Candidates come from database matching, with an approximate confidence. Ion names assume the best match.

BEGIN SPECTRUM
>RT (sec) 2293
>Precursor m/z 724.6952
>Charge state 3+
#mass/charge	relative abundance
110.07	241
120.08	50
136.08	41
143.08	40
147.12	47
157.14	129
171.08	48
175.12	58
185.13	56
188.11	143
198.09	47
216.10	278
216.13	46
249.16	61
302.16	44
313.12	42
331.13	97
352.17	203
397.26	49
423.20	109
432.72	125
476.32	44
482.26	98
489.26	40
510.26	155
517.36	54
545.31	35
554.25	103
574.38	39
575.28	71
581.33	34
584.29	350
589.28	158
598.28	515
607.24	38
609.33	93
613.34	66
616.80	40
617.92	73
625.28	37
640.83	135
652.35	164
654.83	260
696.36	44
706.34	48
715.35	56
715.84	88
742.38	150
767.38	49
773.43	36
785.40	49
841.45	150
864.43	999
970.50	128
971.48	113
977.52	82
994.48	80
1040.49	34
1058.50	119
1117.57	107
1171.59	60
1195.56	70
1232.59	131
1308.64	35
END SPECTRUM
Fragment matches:
- 175.12: y(1)
- 652.35: y(6)
- 767.38: y(7)
- 864.43: y(8)
- 432.72: y(8)^2+
- 977.52: y(9)
- 489.26: y(9)^2+
- 994.48: y(19)^2+
- 185.13: b(2)
- 785.40: b(8)
- 1058.50: b(11)
- 1195.56: b(12)
- 598.28: b(12)^2+
- 1308.64: b(13)
- 654.83: b(13)^2+
- 1040.49: b(11)-18
- 589.28: b(12)-18^2+
- 157.14: a(2)
- 188.11: int. NT-28
- 198.09: int. NT-18
- 216.10: int. NT
- 110.07: imm(H)
- 120.08: imm(F)
Candidates, best first:
1) AINTGGRN(deam)GESHLPDGSFSVR	75%
2) AIN(deam)TGGRNGESHLPDGSFSVR	10%
Positional isomers that this scan does not fully resolve.

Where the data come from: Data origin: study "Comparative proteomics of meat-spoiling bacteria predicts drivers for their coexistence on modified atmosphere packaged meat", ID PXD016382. Experimental condition: material: bacterial cells; medium: meat simulation medium; time: exponential growth phase. Digested with trypsin. These are HCD spectra acquired on Q Exactive HF-X.